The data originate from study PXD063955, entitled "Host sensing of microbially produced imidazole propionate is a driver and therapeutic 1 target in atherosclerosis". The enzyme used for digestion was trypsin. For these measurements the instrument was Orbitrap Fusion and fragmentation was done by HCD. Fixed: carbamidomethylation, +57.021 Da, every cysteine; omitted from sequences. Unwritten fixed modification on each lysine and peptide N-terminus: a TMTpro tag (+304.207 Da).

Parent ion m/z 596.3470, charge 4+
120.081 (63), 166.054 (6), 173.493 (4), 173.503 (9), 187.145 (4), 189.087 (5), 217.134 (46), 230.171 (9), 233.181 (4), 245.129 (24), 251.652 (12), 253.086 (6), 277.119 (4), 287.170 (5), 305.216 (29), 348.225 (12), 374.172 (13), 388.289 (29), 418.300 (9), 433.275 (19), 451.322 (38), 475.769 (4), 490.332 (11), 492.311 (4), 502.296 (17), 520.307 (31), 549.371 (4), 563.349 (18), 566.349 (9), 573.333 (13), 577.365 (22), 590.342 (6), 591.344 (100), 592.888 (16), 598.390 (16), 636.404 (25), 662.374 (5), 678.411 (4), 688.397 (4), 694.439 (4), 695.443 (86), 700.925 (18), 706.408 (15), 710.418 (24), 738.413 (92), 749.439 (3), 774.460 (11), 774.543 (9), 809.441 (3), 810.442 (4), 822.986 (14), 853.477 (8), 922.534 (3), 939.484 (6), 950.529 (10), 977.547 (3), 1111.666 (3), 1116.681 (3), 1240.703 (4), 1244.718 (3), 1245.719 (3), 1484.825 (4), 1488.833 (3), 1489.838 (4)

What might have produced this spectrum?
QSAFPFESGKPFK, 0.99

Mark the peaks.
- 591.344: b(3)
- 738.413: b(4)
- 695.443: y(3)
- 120.081: Imm-F
- 217.134: int(FP-CO)
- 451.322: y(1)
- 520.307: b(2)
- 305.216: whole tag
- 636.404: y(6)++
- 710.418: a(4)
- 245.129: int(FP)
- 577.365: int(SGK)
- 433.275: b(1)
- 700.925: y(7)++
- 563.349: a(3)
- 502.296: b(2)-H2O
- 598.390: y(2)
- 592.888: y(5)++
- 706.408: int(ESGK)
- 822.986: y(9)++
- 374.172: int(PFE)
- 573.333: b(3)-H2O
- 348.225: y(3)++
- 774.460: y(8)++
- 490.332: int(GK)
- 950.529: int(PFESGK)
- 678.411: y(3)-NH3
- 492.311: a(2)
- 277.119: int(FE)

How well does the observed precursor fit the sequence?
theoretical_mz=596.3464; error=+1.0 ppm.

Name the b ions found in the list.
b1, b2, b3 and b4.